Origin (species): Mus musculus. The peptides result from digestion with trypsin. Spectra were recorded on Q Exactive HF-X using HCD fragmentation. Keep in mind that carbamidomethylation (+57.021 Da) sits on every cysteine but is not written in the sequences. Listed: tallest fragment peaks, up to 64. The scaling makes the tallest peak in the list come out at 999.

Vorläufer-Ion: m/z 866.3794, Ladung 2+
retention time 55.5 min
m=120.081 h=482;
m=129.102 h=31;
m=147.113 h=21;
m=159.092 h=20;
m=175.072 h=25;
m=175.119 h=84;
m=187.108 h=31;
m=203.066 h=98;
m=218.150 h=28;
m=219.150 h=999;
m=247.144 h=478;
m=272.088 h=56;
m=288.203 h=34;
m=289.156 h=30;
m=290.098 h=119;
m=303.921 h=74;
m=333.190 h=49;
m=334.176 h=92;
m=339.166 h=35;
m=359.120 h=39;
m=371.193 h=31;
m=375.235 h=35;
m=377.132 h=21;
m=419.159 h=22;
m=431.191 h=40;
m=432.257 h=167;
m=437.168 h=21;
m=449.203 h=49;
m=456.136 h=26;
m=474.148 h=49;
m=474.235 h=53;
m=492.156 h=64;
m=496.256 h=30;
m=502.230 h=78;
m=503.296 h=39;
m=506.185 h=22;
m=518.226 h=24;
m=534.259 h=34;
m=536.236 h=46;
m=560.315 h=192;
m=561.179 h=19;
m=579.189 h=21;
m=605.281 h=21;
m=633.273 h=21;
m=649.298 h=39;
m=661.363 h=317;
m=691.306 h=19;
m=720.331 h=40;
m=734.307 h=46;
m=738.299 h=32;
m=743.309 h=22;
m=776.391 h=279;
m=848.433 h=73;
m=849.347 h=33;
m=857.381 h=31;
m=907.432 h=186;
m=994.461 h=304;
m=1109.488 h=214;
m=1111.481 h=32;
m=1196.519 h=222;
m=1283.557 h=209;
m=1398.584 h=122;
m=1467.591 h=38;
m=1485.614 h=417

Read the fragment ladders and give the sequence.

With a charge of 2+, the precursor at m/z 866.3794 amounts to 1730.744 Da as a neutral molecule.

y series, C-terminal residue first, counted from water plus a proton (19.018):
y1 175.119: +156.101 = R
y2 288.203: +113.084 = L/I
y3 375.235: +87.032 = S
y4 432.257: +57.022 = G
y5 503.296: +71.039 = A
y6 560.315: +57.019 = G
y7 661.363: +101.048 = T
y8 776.391: +115.028 = D
y9 907.432: +131.041 = M
y10 994.461: +87.029 = S
y11 1109.488: +115.027 = D
y12 1196.519: +87.031 = S
y13 1283.557: +87.038 = S
y14 1398.584: +115.027 = D
y15 1485.614: +87.030 = S
Last y ion to whole peptide (MH+): 246.14 = a gap that could be F + V

b series read N-terminus first; origin at a proton (1.007):
b2 247.144: +246.137 = a gap that could be F + V
b3 334.176: +87.032 = S
b4 449.203: +115.027 = D
b5 536.236: +87.033 = S
b7 738.299: +202.063 = a gap that could be A + M, or D + S

Sequence with mass gaps: <246.137>SDSSDSMDTGAGSLR. L = Leu or Ile.

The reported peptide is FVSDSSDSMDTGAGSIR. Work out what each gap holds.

The gap of 246.137 is FV, calculated 246.137.
Peptide mass: 1730.742 Da (calculated).

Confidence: 0.99
Matched peaks:
175.119,y1+ +R
288.203,y2+ +I
375.235,y3+ +S
432.257,y4+ +G
503.296,y5+ +A
560.315,y6+ +G
661.363,y7+ +T
776.391,y8+ +D
907.432,y9+ +M
994.461,y10+ +S
1109.488,y11+ +D
1196.519,y12+ +S
1283.557,y13+ +S
1398.584,y14+ +D
1485.614,y15+ +S
743.309,y15++
247.144,b2+ +FV
334.176,b3+ +S
449.203,b4+ +D
536.236,b5+ +S
738.299,b7+ +SD
633.273,y13-H2O++
1467.591,y15-H2O+
734.307,y15-H2O++
431.191,b4-H2O+
518.226,b5-H2O+
219.150,a2+
857.381,precursor-H2O++
175.072,int(SS)
187.108,int(VS)
203.066,int(SD)
272.088,int(SDS-H2O)
290.098,int(SDS)
377.132,int(SDSS)
120.081,immonium F